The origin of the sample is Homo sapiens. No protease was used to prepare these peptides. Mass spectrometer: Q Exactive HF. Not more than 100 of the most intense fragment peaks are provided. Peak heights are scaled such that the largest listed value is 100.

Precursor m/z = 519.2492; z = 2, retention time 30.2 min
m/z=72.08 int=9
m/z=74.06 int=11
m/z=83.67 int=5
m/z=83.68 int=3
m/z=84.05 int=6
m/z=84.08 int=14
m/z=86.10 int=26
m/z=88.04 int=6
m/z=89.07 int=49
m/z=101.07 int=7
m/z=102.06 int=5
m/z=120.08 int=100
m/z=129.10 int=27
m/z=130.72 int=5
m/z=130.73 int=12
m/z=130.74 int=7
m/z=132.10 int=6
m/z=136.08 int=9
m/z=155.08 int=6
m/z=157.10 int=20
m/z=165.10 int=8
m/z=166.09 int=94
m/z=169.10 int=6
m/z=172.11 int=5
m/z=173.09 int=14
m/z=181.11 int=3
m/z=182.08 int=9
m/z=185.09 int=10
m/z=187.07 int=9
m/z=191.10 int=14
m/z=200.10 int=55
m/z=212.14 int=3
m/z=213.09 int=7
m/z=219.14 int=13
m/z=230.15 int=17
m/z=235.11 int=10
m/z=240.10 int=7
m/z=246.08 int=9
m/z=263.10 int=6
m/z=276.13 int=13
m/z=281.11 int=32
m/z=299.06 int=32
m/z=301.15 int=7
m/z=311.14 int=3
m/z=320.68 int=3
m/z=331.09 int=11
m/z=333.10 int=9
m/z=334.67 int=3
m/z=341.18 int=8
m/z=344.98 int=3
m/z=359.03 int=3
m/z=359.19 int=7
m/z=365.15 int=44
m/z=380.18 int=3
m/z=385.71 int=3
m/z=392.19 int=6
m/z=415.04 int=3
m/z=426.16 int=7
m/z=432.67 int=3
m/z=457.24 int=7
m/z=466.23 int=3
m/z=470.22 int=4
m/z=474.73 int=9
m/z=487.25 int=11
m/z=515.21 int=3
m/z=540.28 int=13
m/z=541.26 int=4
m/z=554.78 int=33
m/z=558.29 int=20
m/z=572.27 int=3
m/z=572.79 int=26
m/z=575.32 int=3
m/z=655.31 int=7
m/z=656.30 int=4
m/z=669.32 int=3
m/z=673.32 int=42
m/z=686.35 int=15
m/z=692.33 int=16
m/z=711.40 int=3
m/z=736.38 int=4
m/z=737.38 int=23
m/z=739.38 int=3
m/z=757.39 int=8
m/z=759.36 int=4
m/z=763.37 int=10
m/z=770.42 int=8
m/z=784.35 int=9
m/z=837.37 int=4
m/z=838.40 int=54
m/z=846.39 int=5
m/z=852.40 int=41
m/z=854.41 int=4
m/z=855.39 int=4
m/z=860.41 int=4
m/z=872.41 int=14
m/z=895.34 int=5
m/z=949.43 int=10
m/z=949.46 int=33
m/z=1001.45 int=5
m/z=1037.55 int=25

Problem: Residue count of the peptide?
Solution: Number of residues: 9.

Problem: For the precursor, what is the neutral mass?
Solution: First m/z − 1.00728, then × 2: 1036.484 Da.

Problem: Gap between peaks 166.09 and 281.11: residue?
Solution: The peaks are 115.02 apart, matching aspartate (D) with residue mass 115.03.

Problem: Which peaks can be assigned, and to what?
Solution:
- 166.09: y1
- 281.11: y2
- 838.40: y7
- 200.10: b2
- 301.15: b3
- 558.29: b5
- 686.35: b6
- 757.39: b7
- 872.41: b8
- 263.10: y2-H2O
- 949.43: y8-NH3
- 474.73: y8-H2O 2+
- 540.28: b5-H2O
- 541.26: b5-NH3
- 669.32: b6-NH3
- 334.67: b6-H2O 2+
- 739.38: b7-H2O
- 854.41: b8-H2O
- 855.39: b8-NH3
- 172.11: a2
- 341.18: internal-TKE-H2O
- 359.19: internal-TKE
- 457.24: internal-KEQA
- 487.25: internal-QTKE
- 74.06: imm. T
- 84.05: imm. E-H2O
- 84.08: imm. K-NH3
- 88.04: imm. D
- 101.07: imm. Q
- 102.06: imm. E
- 120.08: imm. F

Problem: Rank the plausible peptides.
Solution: AQTKEQADF - 99%

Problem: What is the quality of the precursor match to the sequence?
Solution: Calculation gives m/z 519.2485, hence an error of +1.3 ppm.

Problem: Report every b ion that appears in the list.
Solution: b2, b3, b5, b6, b7 and b8.